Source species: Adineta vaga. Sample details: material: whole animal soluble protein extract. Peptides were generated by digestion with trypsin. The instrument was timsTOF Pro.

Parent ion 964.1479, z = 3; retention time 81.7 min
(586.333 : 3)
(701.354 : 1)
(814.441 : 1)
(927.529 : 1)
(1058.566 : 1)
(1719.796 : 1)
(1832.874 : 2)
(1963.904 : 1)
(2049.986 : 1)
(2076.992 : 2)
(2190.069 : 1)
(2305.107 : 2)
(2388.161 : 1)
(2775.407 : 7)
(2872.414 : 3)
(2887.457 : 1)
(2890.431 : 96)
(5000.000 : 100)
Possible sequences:
1) DPNSNARPDITHQC[Carbamidomethyl]LLMLLDSPLNR, 0.90
Mods: carbamidomethylation on C14
Monoisotopic mass: 2889.4225 Da
Mass error: -0.2 ppm
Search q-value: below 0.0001
Precursor neutral mass: 2889.422 Da
Residues the ladder does not order: P2-L15, S21-R25
Fragment assignments: {"y5": 586.333, "y6": 701.354, "y7": 814.441, "y8": 927.529, "y9": 1058.566, "b15": 1719.796, "b16": 1832.874, "b17": 1963.904, "b18": 2076.992, "b19": 2190.069, "b20": 2305.107, "y24": 2775.407, "precursor": 2890.431}